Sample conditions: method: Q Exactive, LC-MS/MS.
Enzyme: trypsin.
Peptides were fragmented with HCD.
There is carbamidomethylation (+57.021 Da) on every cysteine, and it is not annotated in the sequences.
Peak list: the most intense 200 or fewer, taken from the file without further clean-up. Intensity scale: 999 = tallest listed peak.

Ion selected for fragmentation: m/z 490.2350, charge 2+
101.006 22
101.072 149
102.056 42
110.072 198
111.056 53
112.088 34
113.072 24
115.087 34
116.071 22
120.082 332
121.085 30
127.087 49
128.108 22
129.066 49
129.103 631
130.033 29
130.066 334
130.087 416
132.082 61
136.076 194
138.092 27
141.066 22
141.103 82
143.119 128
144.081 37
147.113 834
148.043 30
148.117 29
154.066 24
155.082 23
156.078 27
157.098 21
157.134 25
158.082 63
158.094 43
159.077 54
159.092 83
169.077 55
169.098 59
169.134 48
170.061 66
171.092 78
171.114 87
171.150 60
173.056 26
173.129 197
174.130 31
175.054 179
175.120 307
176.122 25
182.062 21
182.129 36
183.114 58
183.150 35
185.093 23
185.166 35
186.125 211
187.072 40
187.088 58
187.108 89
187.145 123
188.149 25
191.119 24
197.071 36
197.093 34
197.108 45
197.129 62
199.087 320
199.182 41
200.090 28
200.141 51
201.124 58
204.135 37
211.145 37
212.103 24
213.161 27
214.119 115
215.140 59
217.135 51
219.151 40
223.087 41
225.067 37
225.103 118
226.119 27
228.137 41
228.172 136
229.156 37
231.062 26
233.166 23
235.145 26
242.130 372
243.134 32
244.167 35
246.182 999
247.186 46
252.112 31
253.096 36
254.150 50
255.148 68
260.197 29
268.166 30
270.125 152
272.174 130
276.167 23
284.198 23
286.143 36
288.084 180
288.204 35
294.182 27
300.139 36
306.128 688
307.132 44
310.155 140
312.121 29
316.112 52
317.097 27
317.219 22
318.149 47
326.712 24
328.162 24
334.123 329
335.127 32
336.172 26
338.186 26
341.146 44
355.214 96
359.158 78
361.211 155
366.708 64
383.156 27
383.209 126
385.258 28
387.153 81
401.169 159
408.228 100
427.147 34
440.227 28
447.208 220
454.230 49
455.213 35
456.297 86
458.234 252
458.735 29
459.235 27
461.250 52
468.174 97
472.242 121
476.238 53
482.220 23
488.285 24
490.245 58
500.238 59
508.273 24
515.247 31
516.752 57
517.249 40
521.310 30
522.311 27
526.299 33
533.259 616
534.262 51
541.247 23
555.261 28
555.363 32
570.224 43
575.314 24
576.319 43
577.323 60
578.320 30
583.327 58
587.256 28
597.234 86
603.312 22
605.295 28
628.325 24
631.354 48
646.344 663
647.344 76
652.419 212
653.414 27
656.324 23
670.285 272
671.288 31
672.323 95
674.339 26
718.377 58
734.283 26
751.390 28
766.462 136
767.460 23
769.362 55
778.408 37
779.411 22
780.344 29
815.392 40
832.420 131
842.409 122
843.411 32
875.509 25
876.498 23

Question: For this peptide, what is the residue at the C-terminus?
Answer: Lysine (K)

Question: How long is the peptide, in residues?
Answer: 8 amino acid residues.

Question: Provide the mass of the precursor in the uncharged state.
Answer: 978.455 Da, calculated as (m/z − 1.00728) × 2.

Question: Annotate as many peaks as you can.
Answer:
246.182,y2
147.113,y1
306.128,a2
646.344,y6
129.103,y1-H2O
533.259,y5
130.087,y1-NH3
334.123,b2
670.285,b6-CH4SO
458.234,parent-CH4SO^2
447.208,b3
288.084,internal GDD
401.169,internal LGDD
361.211,y3
270.125,b2-CH4SO
228.172,y2-H2O
832.420,y7
383.209,b3-CH4SO
159.092,imm(W)
387.153,internal GDDV
647.344,y6 13C
476.238,y4
316.112,b2-H2O
534.262,y5 13C
247.186,y2 13C
307.132,a2 13C
815.392,y7-NH3
229.156,y2-NH3
286.143,internal LGD
335.127,b2 13C
671.288,b6-CH4SO 13C
515.247,y5-H2O
458.735,parent-CH4SO^2 13C
148.117,y1 13C
555.261,b5-CH4SO
459.235,parent-CH4SO^2 13C2
734.283,b6

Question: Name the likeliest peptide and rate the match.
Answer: {"M(ox)WLGDDVK": "99%"}

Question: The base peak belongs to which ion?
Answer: The ion observed at m/z 246.182 is y2. It represents the last 2 residues (VK), charge 1+.

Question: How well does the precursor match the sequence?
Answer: Theory gives m/z 490.2313; the error is then +7.5 ppm.